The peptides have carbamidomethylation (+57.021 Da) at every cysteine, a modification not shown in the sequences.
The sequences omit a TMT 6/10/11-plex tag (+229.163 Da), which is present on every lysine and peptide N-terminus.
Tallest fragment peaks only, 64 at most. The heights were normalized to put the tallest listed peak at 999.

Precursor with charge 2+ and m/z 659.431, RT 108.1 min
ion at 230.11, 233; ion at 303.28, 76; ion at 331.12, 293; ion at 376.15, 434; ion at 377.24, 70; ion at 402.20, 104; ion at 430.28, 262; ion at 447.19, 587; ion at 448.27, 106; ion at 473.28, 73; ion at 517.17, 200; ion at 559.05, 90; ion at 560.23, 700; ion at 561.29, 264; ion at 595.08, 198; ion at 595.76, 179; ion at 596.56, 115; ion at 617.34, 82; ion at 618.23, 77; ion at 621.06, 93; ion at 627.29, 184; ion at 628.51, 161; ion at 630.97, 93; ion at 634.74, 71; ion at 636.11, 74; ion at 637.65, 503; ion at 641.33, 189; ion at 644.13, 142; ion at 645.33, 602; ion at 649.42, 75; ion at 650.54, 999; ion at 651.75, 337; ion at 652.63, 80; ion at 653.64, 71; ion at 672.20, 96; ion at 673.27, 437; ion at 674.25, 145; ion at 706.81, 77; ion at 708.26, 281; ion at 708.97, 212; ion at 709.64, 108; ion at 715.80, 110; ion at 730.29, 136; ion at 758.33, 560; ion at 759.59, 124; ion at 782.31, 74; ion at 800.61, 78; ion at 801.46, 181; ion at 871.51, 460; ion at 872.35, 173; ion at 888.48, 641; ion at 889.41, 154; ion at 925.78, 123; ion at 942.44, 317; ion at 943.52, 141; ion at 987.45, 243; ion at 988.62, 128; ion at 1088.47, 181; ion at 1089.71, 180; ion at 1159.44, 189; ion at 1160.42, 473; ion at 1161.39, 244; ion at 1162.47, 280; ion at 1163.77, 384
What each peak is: y1 +K = 376.15, y2 +A = 447.19, y3 +L = 560.23, y4 +L = 673.27, y5 +Q = 801.46, y6 +S = 888.48, y7 +V = 987.45, b1 +T = 331.12, b2 +V = 430.28, b3 +S = 517.17, b4 +Q = 645.33, b5 +L = 758.33, b6 +L = 871.51, b7 +A = 942.44, b4-H2O = 627.29, a1 = 303.28, a2 = 402.20, parent-H2O^2 = 650.54, y1 isotope = 377.24, y2 isotope = 448.27, y3 isotope = 561.29, y4 isotope = 674.25, b6 isotope = 872.35, y6 isotope = 889.41, b7 isotope = 943.52, y7 isotope = 988.62
Peptide: TVSQLLAK [99%]
Calculated monoisotopic mass: 1316.8433 Da
Bond coverage: 7 of 7
Protein: Semaphorin-4D (Sema4d, O09126)
Location: 634-641
Protein's organism: Mus musculus
Stretches of unproven order: none

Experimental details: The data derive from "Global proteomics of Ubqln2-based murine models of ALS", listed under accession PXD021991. The study's record names Homo sapiens and Mus musculus. Conditions of this sample: material: hippocampus; tmt channels: Ubqln2 knockout and wild type littermates mixed; method: TMT10-plex SPS-MS3, Orbitrap Fusion; fraction: 8. Proteolytic enzyme: trypsin. The method of fragmentation was CID. MS2 resolution: low (0.5 m/z tolerance).